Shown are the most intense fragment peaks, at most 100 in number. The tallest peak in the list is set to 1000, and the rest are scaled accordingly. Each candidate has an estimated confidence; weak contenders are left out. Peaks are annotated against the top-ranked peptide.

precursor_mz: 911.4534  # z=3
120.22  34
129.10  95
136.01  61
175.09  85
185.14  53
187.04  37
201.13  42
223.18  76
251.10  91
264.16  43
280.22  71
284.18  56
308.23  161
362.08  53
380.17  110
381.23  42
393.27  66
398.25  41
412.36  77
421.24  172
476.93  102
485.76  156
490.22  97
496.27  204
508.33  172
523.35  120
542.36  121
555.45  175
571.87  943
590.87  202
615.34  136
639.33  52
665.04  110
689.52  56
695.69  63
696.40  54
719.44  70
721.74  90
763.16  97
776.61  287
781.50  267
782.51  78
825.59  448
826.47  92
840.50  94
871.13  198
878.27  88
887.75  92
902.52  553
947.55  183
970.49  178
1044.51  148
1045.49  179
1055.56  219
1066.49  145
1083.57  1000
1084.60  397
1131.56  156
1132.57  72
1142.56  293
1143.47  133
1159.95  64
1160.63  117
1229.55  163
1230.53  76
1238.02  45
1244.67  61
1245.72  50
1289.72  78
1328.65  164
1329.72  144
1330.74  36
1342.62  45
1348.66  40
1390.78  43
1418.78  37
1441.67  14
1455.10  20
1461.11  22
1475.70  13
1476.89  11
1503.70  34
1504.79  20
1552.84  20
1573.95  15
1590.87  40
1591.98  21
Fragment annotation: y1 at 175.09 | y4 at 496.27 | y7 at 781.50 | y9 at 1045.49 | y9²⁺ at 523.35 | y10 at 1142.56 | y10²⁺ at 571.87 | y11 at 1229.55 | y11²⁺ at 615.34 | y12 at 1342.62 | y14 at 1552.84 | y15²⁺ at 825.59 | b8 at 970.49 | b9 at 1083.57 | b9²⁺ at 542.36 | b10²⁺ at 590.87 | b11²⁺ at 639.33 | b12 at 1390.78 | b13 at 1503.70 | b14 at 1590.87 | y9-H3PO4 at 947.55 | y10-H3PO4 at 1044.51 | y11-H3PO4 at 1131.56 | y12-H3PO4 at 1244.67 | y13-H2O²⁺ at 719.44 | a9 at 1055.56 | y7 M+1 at 782.51 | b9 M+1 at 1084.60 | y11-H3PO4 M+1 at 1132.57 | y10 M+1 at 1143.47 | y12-H3PO4 M+1 at 1245.72 | b13 M+1 at 1504.79 | b14 M+1 at 1591.98
Best hit: QDLRAEEQLPPLLSPPS(ph)PSTPHSR
How sure: moderate, 80%
Not ruled out: QDLRAEEQLPPLLSPPSPST(ph)PHSR, very low, 10%
Localization is not certain.
Observed mass: 2731.338 Da

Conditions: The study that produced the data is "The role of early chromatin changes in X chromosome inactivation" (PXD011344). Organism: Mus musculus. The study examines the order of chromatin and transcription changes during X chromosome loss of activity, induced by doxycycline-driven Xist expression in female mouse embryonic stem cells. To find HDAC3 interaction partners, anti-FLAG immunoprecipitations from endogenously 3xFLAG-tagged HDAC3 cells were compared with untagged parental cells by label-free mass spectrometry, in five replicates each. Recorded for this sample: strain: TX1072 female embryonic stem cell line or derived clone; material: embryonic stem cell nuclear extract; extract: anti-FLAG immunoprecipitation, on-bead digest. The protease used was trypsin. Fragmentation by HCD; spectra measured on Orbitrap Fusion. Fragment tolerance: 0.5 m/z.